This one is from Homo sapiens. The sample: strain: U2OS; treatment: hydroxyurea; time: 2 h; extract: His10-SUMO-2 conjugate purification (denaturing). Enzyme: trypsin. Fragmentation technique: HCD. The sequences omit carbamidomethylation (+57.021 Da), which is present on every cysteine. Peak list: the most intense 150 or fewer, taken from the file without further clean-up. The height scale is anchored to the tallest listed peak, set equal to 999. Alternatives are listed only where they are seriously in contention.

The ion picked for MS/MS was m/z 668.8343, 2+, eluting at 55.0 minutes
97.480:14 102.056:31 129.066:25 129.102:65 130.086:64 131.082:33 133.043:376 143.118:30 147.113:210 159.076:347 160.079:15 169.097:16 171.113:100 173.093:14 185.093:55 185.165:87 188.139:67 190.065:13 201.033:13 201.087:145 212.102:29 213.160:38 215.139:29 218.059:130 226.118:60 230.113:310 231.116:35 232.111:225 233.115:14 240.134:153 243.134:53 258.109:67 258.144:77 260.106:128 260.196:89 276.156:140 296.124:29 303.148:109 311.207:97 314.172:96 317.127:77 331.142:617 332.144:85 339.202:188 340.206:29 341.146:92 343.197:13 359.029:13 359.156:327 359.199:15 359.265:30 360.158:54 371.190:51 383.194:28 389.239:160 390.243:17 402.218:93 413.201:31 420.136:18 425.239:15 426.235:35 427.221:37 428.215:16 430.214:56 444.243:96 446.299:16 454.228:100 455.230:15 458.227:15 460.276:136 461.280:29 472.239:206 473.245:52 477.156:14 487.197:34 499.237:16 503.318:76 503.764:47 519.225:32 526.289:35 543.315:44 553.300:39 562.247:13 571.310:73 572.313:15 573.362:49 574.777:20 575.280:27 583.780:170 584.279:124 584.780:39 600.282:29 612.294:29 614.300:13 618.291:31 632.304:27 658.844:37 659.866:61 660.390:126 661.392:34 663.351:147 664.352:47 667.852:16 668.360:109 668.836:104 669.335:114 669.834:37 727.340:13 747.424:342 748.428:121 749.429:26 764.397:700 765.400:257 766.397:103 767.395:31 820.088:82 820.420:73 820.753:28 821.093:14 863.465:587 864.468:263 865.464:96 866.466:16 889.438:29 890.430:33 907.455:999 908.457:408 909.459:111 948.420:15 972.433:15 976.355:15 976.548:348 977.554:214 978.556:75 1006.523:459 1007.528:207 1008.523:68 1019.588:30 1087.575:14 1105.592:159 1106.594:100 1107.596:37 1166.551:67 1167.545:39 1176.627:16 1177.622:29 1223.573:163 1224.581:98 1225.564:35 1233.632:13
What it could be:
- LGCVCSSLALEK | very strong
Molecular formula: C55H97N15O19S2; Calculated mass: 1335.6527 Da; Explained intensity: 46%; Source protein: MAX gene-associated protein (MGA, Q8IWI9); Position in protein: 1054-1065; Measured neutral mass: 1335.654 Da; Residues whose order the peaks leave open: none
Matched peaks: 102.056 imm. E | 129.102 y1-H2O | 130.086 y1-NH3 | 133.043 imm. C(cam) | 143.118 a2 | 147.113 y1 | 171.113 b2 | 258.144 y2-H2O | 276.156 y2 | 303.148 a3 | 314.172 int(ALE) | 317.127 int(GCV) | 331.142 b3 | 332.144 b3 M+1 | 389.239 y3 | 390.243 y3 M+1 | 402.218 a4 | 420.136 int(CVC) | 430.214 b4 | 454.228 y8²⁺ | 460.276 y4 | 461.280 y4 M+1 | 477.156 int(GCVC) | 503.764 y9²⁺ | 573.362 y5 | 574.777 y10-H2O²⁺ | 575.280 y10-H2O²⁺ M+1 | 583.780 y10²⁺ | 584.279 y10²⁺ M+1 | 584.780 y10²⁺ M+2 | 612.294 y11²⁺ | 660.390 y6 | 661.392 y6 M+1 | 668.836 parent²⁺ | 669.335 parent²⁺ M+1 | 669.834 parent²⁺ M+2 | 747.424 y7 | 748.428 y7 M+1 | 749.429 y7 M+2 | 889.438 y8-H2O | 890.430 y8-NH3 | 907.455 y8 | 908.457 y8 M+1 | 909.459 y8 M+2 | 948.420 b9 | 1006.523 y9 | 1007.528 y9 M+1 | 1008.523 y9 M+2 | 1166.551 y10 | 1167.545 y10 M+1 | 1223.573 y11 | 1224.581 y11 M+1
Probable second peptide in the scan: TGAELVTCGSVLK (2+, m/z 667.85): 159.076 b2 | 230.113 b3 | 260.196 y2 | 359.156 b4 | 359.265 y3 | 446.299 y4 | 472.239 b5 | 503.318 y5 | 571.310 b6 | 663.351 y6 | 764.397 y7 | 863.465 y8 | 976.548 y9 | 1105.592 y10 | 1176.627 y11